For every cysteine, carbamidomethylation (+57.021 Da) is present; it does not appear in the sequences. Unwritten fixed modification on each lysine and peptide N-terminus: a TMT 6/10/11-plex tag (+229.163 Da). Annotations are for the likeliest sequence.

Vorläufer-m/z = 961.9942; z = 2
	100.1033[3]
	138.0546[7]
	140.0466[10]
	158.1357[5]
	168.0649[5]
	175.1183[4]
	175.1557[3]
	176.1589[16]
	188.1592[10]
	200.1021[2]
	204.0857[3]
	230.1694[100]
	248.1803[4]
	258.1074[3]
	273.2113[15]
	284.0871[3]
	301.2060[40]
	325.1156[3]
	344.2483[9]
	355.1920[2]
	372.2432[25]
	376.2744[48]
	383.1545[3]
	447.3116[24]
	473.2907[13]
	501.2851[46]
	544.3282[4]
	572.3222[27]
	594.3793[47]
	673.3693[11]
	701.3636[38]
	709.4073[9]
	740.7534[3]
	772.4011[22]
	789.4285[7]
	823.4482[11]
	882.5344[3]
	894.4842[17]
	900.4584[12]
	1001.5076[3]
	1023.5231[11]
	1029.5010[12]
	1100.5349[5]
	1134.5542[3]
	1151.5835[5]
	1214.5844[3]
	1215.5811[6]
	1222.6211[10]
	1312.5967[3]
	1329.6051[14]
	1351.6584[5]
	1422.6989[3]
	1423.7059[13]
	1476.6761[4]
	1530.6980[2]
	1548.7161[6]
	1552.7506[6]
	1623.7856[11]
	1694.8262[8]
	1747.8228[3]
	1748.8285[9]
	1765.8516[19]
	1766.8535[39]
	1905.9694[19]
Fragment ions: 230.1694 = whole tag | 376.2744 = y1 | 594.3793 = y3 | 501.2851 = b3 | 301.2060 = b1 | 701.3636 = b5 | 572.3222 = b4 | 372.2432 = b2 | 447.3116 = y2 | 772.4011 = b6 | 894.4842 = y6 | 273.2113 = a1 | 1329.6051 = b11 | 473.2907 = a3 | 900.4584 = b7 | 1029.5010 = b8 | 673.3693 = a5 | 823.4482 = y5 | 1023.5231 = y7 | 1222.6211 = y9 | 344.2483 = a2 | 709.4073 = y4 | 1351.6584 = y10 | 1151.5835 = y8 | 1100.5349 = b9 | 544.3282 = a4 | 1476.6761 = b12 | 1422.6989 = y11 | 1214.5844 = b10 | 258.1074 = internal QE | 1134.5542 = y8-17 | 1001.5076 = a8 | 200.1021 = internal AQ | 1530.6980 = b13-17
Putative IDs:
1) AAEAEAQEANDFAK: 0.99
PTMs: only the fixed ones
Intensity explained: 72%
Organism: Nematostella vectensis
Order not shown by the fragments: none

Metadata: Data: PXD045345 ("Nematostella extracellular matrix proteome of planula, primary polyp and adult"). Species of origin: Nematostella vectensis. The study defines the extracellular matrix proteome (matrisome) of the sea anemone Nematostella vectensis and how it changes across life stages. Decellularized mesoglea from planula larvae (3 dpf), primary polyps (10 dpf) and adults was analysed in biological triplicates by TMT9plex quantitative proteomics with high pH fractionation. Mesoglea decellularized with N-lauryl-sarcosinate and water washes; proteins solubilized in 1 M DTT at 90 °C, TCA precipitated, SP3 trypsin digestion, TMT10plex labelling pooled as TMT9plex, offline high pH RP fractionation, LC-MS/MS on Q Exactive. Sample conditions: material: decellularized mesoglea (extracellular matrix). For digestion, trypsin was used. Run on Q Exactive.